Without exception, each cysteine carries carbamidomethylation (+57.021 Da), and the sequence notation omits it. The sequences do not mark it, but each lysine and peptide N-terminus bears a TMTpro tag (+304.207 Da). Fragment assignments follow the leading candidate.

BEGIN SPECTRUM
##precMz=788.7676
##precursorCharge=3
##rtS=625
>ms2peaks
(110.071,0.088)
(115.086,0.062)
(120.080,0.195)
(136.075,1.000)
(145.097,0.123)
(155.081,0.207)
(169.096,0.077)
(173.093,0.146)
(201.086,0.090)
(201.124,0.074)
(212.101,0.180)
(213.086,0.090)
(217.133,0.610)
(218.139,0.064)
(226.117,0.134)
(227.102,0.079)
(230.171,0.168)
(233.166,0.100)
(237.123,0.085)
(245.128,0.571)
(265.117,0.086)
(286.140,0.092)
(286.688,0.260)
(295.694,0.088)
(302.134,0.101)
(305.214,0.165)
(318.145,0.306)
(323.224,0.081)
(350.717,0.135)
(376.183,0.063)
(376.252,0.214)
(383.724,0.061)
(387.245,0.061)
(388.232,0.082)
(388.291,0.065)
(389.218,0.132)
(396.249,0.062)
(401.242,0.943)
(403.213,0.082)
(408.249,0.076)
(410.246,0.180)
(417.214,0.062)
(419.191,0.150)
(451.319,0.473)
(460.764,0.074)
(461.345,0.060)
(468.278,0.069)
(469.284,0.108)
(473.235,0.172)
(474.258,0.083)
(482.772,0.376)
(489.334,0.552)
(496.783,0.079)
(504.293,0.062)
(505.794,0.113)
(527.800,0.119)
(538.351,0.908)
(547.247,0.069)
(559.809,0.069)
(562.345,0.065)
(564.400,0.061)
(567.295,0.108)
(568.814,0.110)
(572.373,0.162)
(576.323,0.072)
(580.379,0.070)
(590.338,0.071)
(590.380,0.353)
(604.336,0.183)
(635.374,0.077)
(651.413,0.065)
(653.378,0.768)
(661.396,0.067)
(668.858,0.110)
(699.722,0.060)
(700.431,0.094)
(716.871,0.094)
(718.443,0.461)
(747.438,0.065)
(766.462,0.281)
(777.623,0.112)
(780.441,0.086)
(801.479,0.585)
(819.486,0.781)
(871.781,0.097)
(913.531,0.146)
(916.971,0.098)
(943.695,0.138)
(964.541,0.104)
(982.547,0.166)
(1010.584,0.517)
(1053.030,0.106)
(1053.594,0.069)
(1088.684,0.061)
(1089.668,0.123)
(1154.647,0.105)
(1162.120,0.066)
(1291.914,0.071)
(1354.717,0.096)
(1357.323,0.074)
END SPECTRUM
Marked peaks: 120.080 -> F immonium, 136.075 -> Y immonium, 145.097 -> internal-AT-CO, 155.081 -> internal-AT-H2O, 173.093 -> internal-AT, 201.086 -> internal-AE, 217.133 -> internal-PF-CO, 227.102 -> internal-EP, 237.123 -> internal-TY-CO, 245.128 -> internal-PF, 265.117 -> internal-TY, 302.134 -> internal-TAE, 305.214 -> tag ion, 376.183 -> internal-FID, 376.252 -> b1, 451.319 -> y1, 461.345 -> a2, 473.235 -> internal-PFID, 489.334 -> b2, 496.783 -> y6-H2O 2+, 505.794 -> y6 2+, 538.351 -> y2, 572.373 -> b3-H2O, 590.380 -> b3, 635.374 -> y3-H2O, 653.378 -> y3, 700.431 -> b4-H2O, 718.443 -> b4, 766.462 -> y4, 801.479 -> b5-H2O, 819.486 -> b5, 913.531 -> y5, 964.541 -> b6-H2O, 982.547 -> b6, 1010.584 -> y6, 1053.594 -> b7, 1154.647 -> b8, 1354.717 -> b10
Suggested sequence: ALTQTYATAEPFIDSK
Probability: 99%
Elemental formula: C95[13C]14H172N20[15N]4O33; Backbone bonds with an ion: 14 of 15; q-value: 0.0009; Protein's organism: Homo sapiens; Specificity: one end was not made by the enzyme; Stretches of unproven order: A9-E10

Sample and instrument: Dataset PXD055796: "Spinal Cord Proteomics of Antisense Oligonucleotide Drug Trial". Sampled organism(s): Homo sapiens. Post-mortem spinal cord tissue from C9orf72 ALS patients treated with the antisense oligonucleotide BIIB078, untreated C9orf72 ALS cases and controls was profiled by global proteomics to assess target engagement and proteome changes. Samples were TMT-multiplexed in two batches, each fractionated offline by high-pH reversed-phase chromatography. Protease for the digest: trypsin. MS2 spectra: HCD, acquired on Orbitrap Astral.